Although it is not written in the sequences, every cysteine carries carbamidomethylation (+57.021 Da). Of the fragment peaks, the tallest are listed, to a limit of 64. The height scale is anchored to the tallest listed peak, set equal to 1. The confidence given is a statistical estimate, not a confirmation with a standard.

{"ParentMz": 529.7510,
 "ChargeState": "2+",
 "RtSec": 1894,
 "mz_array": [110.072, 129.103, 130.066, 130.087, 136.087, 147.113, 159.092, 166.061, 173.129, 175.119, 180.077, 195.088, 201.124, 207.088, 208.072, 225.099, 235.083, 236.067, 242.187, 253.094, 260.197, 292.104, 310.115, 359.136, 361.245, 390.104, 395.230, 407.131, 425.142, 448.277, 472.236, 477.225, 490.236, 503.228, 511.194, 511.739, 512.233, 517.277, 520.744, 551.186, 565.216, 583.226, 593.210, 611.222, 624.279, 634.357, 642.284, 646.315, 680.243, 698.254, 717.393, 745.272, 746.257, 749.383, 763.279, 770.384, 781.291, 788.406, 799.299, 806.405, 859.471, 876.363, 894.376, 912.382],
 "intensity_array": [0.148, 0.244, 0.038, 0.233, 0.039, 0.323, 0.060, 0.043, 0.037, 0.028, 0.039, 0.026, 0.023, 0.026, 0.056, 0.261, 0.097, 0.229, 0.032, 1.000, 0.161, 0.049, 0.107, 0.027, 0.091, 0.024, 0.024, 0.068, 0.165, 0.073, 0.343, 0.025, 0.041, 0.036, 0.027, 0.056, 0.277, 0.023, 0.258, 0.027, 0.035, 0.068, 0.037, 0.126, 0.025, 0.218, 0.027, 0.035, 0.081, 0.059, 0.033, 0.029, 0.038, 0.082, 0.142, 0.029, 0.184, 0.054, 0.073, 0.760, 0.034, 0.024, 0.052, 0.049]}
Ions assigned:
- y1+ +K, 147.113
- y2+ +L, 260.197
- y3+ +T, 361.245
- y4+ +S, 448.277
- y5+ +W, 634.357
- y6+ +D, 749.383
- y7+ +G, 806.405
- y8++ +H, 472.236
- b2+ +DH, 253.094
- b3+ +G, 310.115
- b4+ +D, 425.142
- b5+ +W, 611.222
- b6+ +S, 698.254
- b7+ +T, 799.299
- b8+ +L, 912.382
- y1-H2O+, 129.103
- y1-NH3+, 130.087
- y2-H2O+, 242.187
- b2-H2O+, 235.083
- b3-H2O+, 292.104
- b4-H2O+, 407.131
- b5-H2O+, 593.210
- b6-H2O+, 680.243
- b7-H2O+, 781.291
- b8-H2O+, 894.376
- a2+, 225.099
- a5+, 583.226
- precursor-H2O++, 520.744
- internal-HG, 195.088
- internal-GDW, 359.136
- Imm-H, 110.072
- Imm-W, 159.092
Rank 1: DHGDWSTLK - high, 99%
Intensity explained: 77%
Backbone bonds with an ion: 8 of 8
Protein: Cytoplasmic dynein 2 intermediate chain 2 (DYNC2I2, Q96EX3)
Location: 184-192
Neutral mass: 1057.487 Da
Order taken from the database: none

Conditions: Taxon: Homo sapiens. The peptide ions were fragmented by HCD.